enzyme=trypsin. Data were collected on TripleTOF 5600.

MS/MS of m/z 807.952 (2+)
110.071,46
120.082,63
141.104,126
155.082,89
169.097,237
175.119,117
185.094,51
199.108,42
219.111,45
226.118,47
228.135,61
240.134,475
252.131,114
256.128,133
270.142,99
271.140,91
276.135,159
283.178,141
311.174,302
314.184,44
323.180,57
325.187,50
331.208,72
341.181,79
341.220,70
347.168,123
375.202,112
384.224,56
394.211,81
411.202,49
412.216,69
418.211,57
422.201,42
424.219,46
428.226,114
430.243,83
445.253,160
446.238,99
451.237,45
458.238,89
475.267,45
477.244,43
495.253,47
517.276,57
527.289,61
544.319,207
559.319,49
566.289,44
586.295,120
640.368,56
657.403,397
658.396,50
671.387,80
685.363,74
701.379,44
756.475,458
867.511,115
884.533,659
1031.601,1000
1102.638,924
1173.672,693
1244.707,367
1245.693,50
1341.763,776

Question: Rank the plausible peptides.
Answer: ATTPAAAFQVLVNGVR, confident, 99%

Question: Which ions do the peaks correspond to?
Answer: y(9) 1031.601, y(10) 1102.638, y(13) 1341.763, y(11) 1173.672, y(8) 884.533, int. PAA 240.134, y(7) 756.475, y(6) 657.403, y(12) 1244.707, int. PAAA 311.174, int. PA 169.097, y(5) 544.319, y(4) 445.253, int. FQ 276.135, b(3)-18 256.128, int. PA-28 141.104, int. AFQ 347.168, int. PAAAFQ 586.295, y(1) 175.119, y(8)-17 867.511, y(4)-17 428.226, int. FQV 375.202, int. TPA 270.142, int. AFQV 446.238, int. VNG 271.140, int. PAAAF 458.238, b(2)-18 155.082, y(13)^2+ 671.387, int. TPAA 341.181, y(3) 331.208, int. QVL 341.220, imm(F) 120.082, int. QV 228.135, y(5)-17 527.289, int. AAFQ 418.211, int. LVNG 384.224, b(6)-18 495.253, b(5)-18 424.219, int. AF 219.111, y(3)-17 314.184, b(7)-18 566.289, int. TP 199.108

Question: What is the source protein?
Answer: TRPM8 channel-associated factor 3 (LOC100358868, G1SF28), residues 2 to 17.